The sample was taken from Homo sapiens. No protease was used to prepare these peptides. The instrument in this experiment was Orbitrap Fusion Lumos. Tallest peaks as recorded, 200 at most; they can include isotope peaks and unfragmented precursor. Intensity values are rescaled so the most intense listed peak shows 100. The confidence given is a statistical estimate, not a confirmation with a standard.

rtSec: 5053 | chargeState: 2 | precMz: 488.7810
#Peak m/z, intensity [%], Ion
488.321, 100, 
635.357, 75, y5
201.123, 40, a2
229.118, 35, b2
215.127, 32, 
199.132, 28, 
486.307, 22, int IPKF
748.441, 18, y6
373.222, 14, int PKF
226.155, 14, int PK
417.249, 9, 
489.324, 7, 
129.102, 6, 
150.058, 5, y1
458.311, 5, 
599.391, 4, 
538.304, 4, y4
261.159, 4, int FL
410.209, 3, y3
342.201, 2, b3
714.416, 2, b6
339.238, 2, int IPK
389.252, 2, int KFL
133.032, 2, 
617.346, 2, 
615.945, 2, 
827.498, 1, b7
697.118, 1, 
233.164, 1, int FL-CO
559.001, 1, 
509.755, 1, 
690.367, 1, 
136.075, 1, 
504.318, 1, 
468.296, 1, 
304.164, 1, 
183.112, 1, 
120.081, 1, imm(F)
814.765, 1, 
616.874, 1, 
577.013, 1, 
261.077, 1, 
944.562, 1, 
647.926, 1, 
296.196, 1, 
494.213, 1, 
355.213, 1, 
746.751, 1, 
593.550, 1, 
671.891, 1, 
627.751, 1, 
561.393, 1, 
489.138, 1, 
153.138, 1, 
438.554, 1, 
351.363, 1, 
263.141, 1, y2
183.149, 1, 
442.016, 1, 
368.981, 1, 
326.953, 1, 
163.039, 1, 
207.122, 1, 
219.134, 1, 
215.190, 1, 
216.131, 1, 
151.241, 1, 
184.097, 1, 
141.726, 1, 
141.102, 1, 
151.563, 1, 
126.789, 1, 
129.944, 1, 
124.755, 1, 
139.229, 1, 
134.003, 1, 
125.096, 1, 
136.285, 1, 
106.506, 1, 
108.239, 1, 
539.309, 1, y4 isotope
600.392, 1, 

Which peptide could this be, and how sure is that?
DLIPKFLM - 99%

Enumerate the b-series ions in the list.
b2, b3, b6 and b7.

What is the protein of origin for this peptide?
Rab GDP dissociation inhibitor alpha (GDI1, P31150), residues 75 to 82 (other genes whose proteins hold it: 1).

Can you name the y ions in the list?
y1, y2, y3, y4, y5 and y6.

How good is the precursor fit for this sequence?
Since the calculated m/z is 488.7804, the error works out to +1.1 ppm.